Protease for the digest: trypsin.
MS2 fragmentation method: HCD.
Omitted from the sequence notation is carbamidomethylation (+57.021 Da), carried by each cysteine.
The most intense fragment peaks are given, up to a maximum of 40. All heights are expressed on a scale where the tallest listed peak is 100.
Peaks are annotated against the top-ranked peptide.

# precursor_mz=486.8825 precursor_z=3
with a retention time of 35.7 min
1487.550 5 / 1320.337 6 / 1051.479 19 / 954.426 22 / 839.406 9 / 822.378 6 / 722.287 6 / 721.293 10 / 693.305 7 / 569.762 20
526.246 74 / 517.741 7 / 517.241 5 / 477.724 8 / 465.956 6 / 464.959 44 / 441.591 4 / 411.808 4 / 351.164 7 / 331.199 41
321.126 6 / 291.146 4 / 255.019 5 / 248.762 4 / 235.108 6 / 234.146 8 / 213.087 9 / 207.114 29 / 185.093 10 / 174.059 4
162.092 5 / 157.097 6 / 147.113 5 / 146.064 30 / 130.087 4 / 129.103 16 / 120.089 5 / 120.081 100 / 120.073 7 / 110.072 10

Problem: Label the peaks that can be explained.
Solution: 147.113 -> y1, 234.146 -> y2, 331.199 -> y3, 839.406 -> y7, 954.426 -> y8, 477.724 -> y8^2, 1051.479 -> y9, 526.246 -> y9^2, 351.164 -> y9^3, 569.762 -> y10^2, 174.059 -> b1, 321.126 -> b2, 129.103 -> y1-18, 130.087 -> y1-17, 157.097 -> y3-18^2, 822.378 -> y7-17, 517.241 -> y9-18^2, 146.064 -> a1, 185.093 -> internal-SP, 207.114 -> internal-FS-28, 213.087 -> internal-PD, 235.108 -> internal-FS, 721.293 -> internal-PDQENH, 110.072 -> immonium H, 120.081 -> immonium F

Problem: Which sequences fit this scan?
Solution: [Acetyl]-MFSPDQENHPSK, 99%